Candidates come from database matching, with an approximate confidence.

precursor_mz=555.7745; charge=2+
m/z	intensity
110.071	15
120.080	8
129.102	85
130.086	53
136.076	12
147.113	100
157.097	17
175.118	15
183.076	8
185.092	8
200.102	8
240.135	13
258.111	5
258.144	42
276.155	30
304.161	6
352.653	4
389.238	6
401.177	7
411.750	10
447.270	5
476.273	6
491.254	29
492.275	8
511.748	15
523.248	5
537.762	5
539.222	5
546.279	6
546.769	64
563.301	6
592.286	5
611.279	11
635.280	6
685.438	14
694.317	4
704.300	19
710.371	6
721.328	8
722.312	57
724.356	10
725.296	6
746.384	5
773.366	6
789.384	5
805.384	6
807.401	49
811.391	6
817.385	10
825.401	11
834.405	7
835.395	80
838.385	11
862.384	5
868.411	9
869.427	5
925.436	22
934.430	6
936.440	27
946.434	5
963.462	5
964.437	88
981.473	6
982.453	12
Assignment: ERDFSSLEK (99%)
Mods: none | Formula: C47H75N13O18 | Precursor mass error: -0.8 ppm | Explained intensity: 71% | Cleavages seen: 8 of 8 | Measured neutral mass: 1109.534 Da | Order not fixed by the main ion series: none
Annotation:
147.113  y1
964.437  b8
129.102  y1-H2O
835.395  b7
546.769  precursor-H2O 2+
722.312  b6
130.086  y1-NH3
807.401  a7
258.144  y2-H2O
276.155  y2
491.254  y8 2+
936.440  a8
704.300  b6-H2O
825.401  y7
817.385  b7-H2O
120.080  immonium F
401.177  b3
635.280  b5
710.371  y6
563.301  y5
476.273  y4
389.238  y3
546.279  y5-NH3
946.434  b8-H2O
352.653  b6-H2O 2+
694.317  a6

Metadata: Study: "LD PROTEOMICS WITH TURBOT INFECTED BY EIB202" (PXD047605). Sample source (organism): Scophthalmus maximus. Experimental condition: material: liver lipid droplets; time: 48 hours post-injection; treatment: PBS injection (control). The sample was digested using trypsin. The fragmentation method was HCD, and the measurements were made on Q Exactive HF.